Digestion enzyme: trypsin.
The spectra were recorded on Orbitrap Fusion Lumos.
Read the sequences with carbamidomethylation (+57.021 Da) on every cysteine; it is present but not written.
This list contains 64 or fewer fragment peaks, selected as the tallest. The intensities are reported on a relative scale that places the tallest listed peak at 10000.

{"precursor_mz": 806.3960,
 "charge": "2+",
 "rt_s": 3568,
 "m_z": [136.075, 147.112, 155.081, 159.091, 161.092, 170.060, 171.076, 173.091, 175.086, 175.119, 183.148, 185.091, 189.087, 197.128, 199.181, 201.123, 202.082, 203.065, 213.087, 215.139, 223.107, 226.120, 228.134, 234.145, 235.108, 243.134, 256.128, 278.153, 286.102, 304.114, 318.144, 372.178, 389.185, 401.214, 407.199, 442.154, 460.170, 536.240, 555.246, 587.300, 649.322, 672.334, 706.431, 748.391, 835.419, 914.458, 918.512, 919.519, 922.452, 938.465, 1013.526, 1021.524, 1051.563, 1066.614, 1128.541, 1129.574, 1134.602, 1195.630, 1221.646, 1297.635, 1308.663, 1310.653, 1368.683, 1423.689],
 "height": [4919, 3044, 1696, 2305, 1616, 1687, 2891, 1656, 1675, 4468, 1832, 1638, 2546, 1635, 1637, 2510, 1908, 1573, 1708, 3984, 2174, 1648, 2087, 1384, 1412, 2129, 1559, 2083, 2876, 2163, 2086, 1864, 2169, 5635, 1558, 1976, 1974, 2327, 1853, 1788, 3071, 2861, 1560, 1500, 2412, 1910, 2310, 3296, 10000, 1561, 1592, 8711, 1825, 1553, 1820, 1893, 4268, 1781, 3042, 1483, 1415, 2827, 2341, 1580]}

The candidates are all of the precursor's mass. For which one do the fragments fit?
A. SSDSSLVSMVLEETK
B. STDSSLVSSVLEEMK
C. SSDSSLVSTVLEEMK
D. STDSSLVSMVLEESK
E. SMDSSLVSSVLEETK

Chosen: B (STDSSLVSSVLEEMK). Matched ions (b and y): 1 for A, 15 for B, 6 for C, 11 for D and 1 for E.

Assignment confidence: confident, 99%
Assigned peaks: y1 at 147.112 | a2 at 161.092 | b2-H2O at 171.076 | b2 at 189.087 | y2 at 278.153 | b3-H2O at 286.102 | b3 at 304.114 | internal LEE at 372.178 | y3-H2O at 389.185 | y3 at 407.199 | b5-H2O at 460.170 | y4 at 536.240 | y5 at 649.322 | y6 at 748.391 | y7 at 835.419 | y8 at 922.452 | y9 at 1021.524 | y10 at 1134.602 | y11 at 1221.646 | y12 at 1308.663 | y13 at 1423.689